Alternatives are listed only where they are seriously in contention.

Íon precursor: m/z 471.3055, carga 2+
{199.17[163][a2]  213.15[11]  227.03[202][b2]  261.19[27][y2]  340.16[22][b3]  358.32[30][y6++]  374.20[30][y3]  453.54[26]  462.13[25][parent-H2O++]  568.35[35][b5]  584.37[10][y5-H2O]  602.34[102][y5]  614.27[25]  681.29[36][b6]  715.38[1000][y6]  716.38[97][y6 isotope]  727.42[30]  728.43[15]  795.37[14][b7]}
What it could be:
1. LILEVINK - almost certain, 98%
PTMs: none
Elemental formula: C44H80N10O12
Error: +0.8 ppm
Matched intensity: 94%
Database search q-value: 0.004
Observed mass: 940.596 Da
Stretches of unproven order: E4-V5

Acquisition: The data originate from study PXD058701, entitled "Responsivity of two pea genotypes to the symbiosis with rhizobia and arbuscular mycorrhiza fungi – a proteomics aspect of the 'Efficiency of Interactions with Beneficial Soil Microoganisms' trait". The sample was obtained from Lathyrus oleraceus. Experimental condition: strain: k-3358 (low responsive); material: root; treatment: Rhizobium leguminosarum bv. viciae RCAM 1026 + arbuscular mycorrhizal fungi; time: 4 weeks growth; medium: non-sterile soil. The digestion used trypsin. Recorded with CID fragmentation (instrument: LTQ Orbitrap). Fragment masses are of low resolution, good to about 0.5 m/z.